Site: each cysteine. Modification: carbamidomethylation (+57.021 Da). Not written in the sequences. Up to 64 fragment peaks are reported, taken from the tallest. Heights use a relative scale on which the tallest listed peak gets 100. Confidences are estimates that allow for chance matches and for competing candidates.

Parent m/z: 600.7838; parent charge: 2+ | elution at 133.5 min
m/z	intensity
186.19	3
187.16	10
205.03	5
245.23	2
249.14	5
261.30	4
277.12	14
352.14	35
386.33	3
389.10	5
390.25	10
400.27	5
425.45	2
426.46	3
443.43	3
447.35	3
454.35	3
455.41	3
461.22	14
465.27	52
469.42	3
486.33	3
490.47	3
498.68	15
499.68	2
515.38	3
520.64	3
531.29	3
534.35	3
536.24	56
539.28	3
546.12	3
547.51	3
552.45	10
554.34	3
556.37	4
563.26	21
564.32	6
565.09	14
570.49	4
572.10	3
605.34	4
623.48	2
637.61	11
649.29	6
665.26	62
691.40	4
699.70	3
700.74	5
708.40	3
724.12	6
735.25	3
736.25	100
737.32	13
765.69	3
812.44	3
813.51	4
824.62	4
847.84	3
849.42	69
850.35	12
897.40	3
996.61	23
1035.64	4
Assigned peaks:
ion	m/z
b6	736.25
b7	849.42
b5	665.26
y5	536.24
y4	465.27
y3	352.14
b8	996.61
b6 M+1	737.32
b7 M+1	850.35
y6	649.29
b3	389.10
y2	205.03
y7	812.44
Best candidate: DICYLALFEG
Probability: 0.99
Modifications: only the fixed ones
Monoisotopic mass: 1199.5533 Da
Precursor mass error: -0.2 ppm
Backbone bonds with an ion: 6 of 9
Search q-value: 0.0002
Neutral mass: 1199.553 Da
Stretches of unproven order: D1-C3, E9-G10

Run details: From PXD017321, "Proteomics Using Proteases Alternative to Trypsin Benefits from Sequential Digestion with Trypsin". Sample organism: Schizosaccharomyces pombe OY26. The study compares proteases alternative to trypsin (elastase, AspN, GluC, chymotrypsin, proteinase K), alone or in sequential digestion with trypsin, for protein identification and sequence coverage in fission yeast whole cell lysates. The runs deposited here are replicate digests of one lysate with AspN or GluC. Protein cleavage by Asp-N. Which instrument and fragmentation? LTQ Orbitrap Elite and CID. Fragment masses are of low resolution, good to about 0.5 m/z.